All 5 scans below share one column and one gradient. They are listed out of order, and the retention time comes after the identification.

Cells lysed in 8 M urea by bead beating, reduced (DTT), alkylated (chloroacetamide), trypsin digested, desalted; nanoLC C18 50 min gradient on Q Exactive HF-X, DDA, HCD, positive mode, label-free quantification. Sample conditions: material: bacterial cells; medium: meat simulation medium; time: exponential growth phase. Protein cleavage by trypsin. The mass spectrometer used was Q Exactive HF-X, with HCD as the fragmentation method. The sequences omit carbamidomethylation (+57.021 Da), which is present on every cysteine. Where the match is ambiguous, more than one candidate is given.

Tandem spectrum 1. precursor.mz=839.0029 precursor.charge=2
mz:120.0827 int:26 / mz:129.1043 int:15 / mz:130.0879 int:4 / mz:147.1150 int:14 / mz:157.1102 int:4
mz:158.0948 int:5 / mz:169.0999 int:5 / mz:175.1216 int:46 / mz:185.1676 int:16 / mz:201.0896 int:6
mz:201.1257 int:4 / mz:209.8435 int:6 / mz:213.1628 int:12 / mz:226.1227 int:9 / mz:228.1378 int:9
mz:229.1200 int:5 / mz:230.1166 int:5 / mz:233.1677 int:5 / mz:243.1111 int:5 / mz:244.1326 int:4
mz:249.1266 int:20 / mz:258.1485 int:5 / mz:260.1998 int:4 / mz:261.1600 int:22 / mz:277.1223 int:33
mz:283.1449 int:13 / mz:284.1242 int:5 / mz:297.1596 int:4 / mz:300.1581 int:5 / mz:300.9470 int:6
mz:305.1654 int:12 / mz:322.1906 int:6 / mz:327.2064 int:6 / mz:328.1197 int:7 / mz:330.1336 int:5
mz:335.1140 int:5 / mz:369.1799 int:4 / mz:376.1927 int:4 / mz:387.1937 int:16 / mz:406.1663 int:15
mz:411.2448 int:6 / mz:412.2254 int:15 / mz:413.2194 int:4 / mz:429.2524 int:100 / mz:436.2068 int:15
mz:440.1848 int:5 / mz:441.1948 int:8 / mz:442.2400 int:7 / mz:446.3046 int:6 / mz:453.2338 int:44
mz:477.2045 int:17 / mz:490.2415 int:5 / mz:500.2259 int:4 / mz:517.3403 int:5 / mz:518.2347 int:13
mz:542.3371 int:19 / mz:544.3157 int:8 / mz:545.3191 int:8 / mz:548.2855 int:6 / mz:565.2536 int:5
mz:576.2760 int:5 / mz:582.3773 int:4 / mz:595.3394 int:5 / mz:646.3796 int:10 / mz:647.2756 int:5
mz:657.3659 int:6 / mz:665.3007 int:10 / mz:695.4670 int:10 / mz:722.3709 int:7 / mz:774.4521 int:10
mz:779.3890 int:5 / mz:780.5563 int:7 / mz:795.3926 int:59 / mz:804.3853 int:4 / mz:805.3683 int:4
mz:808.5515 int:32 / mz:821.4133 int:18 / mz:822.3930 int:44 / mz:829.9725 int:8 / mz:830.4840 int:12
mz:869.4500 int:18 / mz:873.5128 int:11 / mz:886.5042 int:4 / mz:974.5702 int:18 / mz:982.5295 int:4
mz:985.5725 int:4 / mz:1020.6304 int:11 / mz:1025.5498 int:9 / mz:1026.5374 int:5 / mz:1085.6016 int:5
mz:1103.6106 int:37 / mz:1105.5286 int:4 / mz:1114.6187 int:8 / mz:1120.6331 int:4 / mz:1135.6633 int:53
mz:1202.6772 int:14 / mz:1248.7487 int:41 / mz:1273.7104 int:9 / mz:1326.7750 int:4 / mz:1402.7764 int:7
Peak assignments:
147.12	y1 +K
261.16	y2 +N
429.25	y4 +PA
542.34	y5 +I
657.37	y6 +D
869.45	y8 +PD
982.53	y9 +I
582.38	b6
695.47	b7 +I
808.55	b8 +I
1020.63	b10 +PD
1135.66	b11 +D
1248.75	b12 +I
129.10	y1-H2O
130.09	y1-NH3
244.13	y2-NH3
412.23	y4-NH3
780.56	a8
830.48	prec-NH3 2+
228.14	int. GVA
283.14	int. PAN
327.21	int. GVAV
328.12	int. PDD
Assignment: RGVAVVIIPDDIPANK
Conf.: 99%
Probably co-isolated: FEEAVETVQEASVLK, charge 2, m/z 839.94; its peaks: y2 260.20, b2 277.12, b3 406.17, y4 446.30, b4 477.20, y5 517.34, b5 576.28, y7 774.45, y8 873.51, y9 974.57, y10 1103.61, y11 1202.68, y12 1273.71
Retention time: 49.2 min

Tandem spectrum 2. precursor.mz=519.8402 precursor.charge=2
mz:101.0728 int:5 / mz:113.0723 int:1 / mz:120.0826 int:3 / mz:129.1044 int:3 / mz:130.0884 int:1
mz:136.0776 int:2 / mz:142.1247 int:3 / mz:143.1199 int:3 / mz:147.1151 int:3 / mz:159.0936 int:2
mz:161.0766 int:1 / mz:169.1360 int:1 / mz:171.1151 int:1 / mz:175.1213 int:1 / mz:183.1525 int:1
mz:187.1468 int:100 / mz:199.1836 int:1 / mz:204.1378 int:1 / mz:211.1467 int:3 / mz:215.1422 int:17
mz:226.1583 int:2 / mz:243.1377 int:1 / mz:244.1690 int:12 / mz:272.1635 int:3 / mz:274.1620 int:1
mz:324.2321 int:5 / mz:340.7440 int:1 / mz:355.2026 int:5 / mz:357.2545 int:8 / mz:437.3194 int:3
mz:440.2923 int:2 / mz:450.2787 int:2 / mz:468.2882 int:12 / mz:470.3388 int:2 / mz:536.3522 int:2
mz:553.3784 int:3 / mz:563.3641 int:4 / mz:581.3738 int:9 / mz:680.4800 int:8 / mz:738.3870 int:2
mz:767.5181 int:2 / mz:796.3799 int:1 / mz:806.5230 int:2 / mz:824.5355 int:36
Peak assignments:
147.12	y1 +K
244.17	y2 +P
357.25	y3 +L
470.34	y4 +I
680.48	y6 +PL
340.74	y6 2+
767.52	y7 +S
824.54	y8 +G
215.14	b2 +TI
272.16	b3 +G
129.10	y1-H2O
130.09	y1-NH3
226.16	y2-H2O
806.52	y8-H2O
187.15	a2
143.12	int. IG-CO
171.12	int. IG
183.15	int. PL-CO
211.15	int. PL
324.23	int. PLI
355.20	int. IGSP
437.32	int. PLIL
Assignment: TIGSPLILPK
Conf.: 99%
Retention time: 50.4 min

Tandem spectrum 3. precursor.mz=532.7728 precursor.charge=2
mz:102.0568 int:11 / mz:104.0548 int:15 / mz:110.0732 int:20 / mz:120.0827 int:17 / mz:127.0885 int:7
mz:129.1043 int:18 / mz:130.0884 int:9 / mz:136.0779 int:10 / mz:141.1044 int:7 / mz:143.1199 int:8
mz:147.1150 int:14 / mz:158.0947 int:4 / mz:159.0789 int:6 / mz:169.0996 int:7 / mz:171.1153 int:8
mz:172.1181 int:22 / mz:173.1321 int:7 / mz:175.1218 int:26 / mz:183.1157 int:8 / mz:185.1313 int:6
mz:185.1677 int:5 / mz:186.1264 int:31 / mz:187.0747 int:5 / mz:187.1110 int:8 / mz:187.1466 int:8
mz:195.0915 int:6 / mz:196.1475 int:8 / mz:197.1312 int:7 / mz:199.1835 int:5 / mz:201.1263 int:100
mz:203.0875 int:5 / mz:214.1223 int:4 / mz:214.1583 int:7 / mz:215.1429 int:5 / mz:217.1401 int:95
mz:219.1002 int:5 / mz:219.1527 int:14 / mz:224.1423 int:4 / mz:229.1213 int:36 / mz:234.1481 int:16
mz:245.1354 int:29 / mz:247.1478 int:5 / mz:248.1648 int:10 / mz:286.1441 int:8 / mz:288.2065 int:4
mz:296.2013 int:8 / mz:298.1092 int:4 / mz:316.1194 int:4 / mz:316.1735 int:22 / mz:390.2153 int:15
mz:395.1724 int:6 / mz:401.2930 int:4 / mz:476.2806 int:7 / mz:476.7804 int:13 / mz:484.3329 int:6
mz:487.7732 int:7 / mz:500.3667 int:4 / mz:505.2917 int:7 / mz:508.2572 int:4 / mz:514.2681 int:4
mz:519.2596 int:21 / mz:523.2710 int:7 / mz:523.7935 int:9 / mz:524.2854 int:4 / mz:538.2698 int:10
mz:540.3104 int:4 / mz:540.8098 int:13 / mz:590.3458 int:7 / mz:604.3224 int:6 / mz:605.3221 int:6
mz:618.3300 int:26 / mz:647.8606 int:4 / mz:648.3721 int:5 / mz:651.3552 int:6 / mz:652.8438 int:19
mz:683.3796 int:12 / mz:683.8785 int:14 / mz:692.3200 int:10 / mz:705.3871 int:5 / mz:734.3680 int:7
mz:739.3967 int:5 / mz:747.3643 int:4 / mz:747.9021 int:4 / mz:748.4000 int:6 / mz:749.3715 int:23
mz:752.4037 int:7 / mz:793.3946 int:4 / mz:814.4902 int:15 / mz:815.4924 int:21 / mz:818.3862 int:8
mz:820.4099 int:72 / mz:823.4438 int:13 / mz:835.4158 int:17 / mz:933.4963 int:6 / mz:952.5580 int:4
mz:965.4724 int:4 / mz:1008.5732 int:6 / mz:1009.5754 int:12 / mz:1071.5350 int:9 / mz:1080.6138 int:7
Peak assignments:
175.12	y1 +R
390.22	y4 +GSA
519.26	y5 +E
618.33	y6 +V
749.37	y7 +M
820.41	y8 +A
933.50	y9 +I
245.14	b2 +MI
316.17	b3 +A
158.09	y1-NH3
217.14	a2
286.14	int. VEG
102.06	imm. E
104.05	imm. M
Assignment: MIAMVEGSAR
Conf.: 99%
Retention time: 38.9 min

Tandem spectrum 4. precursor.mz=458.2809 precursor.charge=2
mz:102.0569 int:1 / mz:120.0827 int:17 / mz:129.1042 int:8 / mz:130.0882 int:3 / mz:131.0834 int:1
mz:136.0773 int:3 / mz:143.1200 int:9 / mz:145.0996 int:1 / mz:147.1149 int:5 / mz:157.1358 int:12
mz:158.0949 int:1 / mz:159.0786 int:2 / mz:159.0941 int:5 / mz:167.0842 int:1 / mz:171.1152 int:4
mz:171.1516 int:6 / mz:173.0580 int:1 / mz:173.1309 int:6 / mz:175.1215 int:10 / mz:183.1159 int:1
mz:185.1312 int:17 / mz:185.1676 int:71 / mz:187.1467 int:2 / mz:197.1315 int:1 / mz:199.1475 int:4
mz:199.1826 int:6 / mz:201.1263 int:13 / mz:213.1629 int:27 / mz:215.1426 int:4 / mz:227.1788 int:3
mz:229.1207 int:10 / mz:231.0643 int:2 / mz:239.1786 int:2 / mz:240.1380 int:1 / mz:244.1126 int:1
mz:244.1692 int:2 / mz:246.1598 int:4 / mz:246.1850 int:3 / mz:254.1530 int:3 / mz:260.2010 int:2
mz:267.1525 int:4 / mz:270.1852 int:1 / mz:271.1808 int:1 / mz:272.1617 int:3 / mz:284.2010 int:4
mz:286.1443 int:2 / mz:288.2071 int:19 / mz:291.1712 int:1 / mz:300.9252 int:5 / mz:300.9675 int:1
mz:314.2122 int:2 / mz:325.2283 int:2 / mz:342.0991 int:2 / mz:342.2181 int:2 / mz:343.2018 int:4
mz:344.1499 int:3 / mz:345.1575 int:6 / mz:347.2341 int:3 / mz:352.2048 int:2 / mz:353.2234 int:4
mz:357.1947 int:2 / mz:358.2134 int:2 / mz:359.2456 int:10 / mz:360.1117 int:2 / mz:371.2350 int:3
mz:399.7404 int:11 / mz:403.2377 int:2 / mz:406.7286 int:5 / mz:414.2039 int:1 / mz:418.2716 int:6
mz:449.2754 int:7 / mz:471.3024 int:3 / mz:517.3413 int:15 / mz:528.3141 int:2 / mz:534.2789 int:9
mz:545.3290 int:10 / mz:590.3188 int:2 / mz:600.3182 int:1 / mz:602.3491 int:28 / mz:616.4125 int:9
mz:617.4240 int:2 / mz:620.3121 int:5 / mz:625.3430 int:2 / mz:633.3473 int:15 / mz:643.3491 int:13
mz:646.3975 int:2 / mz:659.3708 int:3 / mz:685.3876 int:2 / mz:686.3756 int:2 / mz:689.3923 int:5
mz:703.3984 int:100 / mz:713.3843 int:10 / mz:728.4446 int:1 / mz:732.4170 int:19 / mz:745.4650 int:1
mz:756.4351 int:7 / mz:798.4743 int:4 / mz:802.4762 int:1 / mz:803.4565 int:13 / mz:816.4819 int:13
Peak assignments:
175.12	y1 +R
246.16	y2 +A
359.25	y3 +L
545.33	y4 +W
602.35	y5 +G
703.40	y6 +T
352.20	y6 2+
816.48	y7 +L
213.16	b2 +VL
314.21	b3 +T
371.24	b4 +G
158.09	y1-NH3
342.22	y3-NH3
685.39	y6-H2O
686.38	y6-NH3
343.20	y6-H2O 2+
798.47	y7-H2O
399.74	y7-H2O 2+
353.22	b4-H2O
185.17	a2
449.28	prec-H2O 2+
131.08	int. TG-CO
157.14	int. LA-CO
159.08	int. TG
185.13	int. LA
187.15	int. LT-CO
197.13	int. LT-H2O
215.14	int. LT
244.11	int. GW
357.19	int. GWL
159.09	imm. W
Assignment: VLTGWLAR
Conf.: 99%
Probably co-isolated: KTAGIGDIVVATVK, charge 3, m/z 457.95; its peaks: y1 147.11, y2 246.19, y3 347.23, b4 358.21, y4 418.27, b5 471.30, y5 517.34, y6 616.41, b7 643.35, b8 756.44
Retention time: 48.9 min

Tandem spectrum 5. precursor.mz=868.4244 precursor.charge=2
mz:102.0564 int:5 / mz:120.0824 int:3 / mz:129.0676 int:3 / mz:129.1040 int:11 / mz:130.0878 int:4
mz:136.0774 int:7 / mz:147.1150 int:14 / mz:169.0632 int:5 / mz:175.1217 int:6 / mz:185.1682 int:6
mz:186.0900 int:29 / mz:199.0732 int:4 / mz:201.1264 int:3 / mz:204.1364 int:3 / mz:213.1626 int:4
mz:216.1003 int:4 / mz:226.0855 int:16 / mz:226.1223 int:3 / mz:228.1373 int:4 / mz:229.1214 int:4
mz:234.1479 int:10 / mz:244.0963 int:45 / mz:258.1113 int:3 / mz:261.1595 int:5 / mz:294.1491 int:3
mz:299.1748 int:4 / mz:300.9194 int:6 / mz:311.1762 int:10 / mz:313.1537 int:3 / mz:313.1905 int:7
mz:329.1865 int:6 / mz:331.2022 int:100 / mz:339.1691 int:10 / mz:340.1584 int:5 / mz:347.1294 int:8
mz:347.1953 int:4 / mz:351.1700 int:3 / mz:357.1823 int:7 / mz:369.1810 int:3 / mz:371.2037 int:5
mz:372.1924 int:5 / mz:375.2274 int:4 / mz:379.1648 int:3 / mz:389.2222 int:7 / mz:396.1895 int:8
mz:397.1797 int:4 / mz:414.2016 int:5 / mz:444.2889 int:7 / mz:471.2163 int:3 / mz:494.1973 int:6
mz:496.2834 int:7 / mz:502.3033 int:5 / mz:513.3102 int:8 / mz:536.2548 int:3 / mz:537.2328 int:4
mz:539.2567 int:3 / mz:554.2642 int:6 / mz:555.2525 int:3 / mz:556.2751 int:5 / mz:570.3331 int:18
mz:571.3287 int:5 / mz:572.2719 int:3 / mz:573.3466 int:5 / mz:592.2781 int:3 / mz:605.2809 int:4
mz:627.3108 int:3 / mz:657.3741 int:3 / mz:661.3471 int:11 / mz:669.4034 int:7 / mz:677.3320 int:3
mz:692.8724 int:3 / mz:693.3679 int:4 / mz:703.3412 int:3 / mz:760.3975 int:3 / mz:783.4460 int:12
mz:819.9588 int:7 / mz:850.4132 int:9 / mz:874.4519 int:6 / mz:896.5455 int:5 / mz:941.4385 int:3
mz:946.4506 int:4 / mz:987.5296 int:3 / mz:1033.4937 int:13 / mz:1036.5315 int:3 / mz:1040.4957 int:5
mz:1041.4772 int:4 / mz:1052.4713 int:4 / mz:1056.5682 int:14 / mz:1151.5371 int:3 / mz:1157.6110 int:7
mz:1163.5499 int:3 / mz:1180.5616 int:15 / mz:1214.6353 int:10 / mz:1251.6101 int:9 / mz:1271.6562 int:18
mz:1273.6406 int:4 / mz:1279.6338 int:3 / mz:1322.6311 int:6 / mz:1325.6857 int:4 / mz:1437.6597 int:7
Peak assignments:
147.12	y1 +K
261.16	y2 +N
389.22	y3 +Q
502.30	y4 +I
573.35	y5 +A
946.45	y8 +DEE
1033.49	y9 +S
1180.56	y10 +F
1251.61	y11 +A
1322.63	y12 +A
1437.66	y13 +D
186.09	b2 +GQ
299.17	b3 +L
414.20	b4 +D
556.28	b6 +AA
703.34	b7 +F
129.10	y1-H2O
130.09	y1-NH3
372.19	y3-NH3
1163.55	y10-NH3
169.06	b2-NH3
396.19	b4-H2O
397.18	b4-NH3
539.26	b6-NH3
258.11	int. DAA
313.19	int. AIQ
357.18	int. QLD
102.06	imm. E
120.08	imm. F
Assignment: GQLDAAFSDEEAIQNK
Conf.: 99%
Retention time: 45.0 min